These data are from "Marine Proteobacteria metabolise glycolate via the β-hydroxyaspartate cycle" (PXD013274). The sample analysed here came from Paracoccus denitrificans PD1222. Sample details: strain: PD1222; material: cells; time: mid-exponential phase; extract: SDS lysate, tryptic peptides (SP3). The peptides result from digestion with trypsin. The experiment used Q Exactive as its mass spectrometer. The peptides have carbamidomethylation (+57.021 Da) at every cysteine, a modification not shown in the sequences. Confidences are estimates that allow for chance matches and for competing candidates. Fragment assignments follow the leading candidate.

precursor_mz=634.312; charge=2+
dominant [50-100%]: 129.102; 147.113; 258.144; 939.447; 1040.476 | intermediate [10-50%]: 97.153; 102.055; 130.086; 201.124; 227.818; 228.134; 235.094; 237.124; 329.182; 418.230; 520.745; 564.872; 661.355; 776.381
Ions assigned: [(147.113, "y1 +K"), (418.230, "y4 +AAE"), (661.355, "y6 +KD"), (776.381, "y7 +D"), (939.447, "y8 +Y"), (1040.476, "y9 +T"), (520.745, "y9^2+"), (228.134, "b3 +AGV"), (329.182, "b4 +T"), (129.102, "y1-H2O"), (130.086, "y1-NH3"), (258.144, "y2-H2O"), (201.124, "int(VT)"), (102.055, "immonium E")]
Best hit: AGVTYDKDAAEK [99%]
Formula: C54H86N14O21
Monoisotopic mass: 1266.6092 Da
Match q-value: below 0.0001
Protein: Glutaredoxin (Pden_1392, A1B1U9)
Location: 103-114
Taxon: Paracoccus denitrificans
Neutral mass: 1266.609 Da
Residues the ladder does not order: A1-V3, K7-D8, A9-E11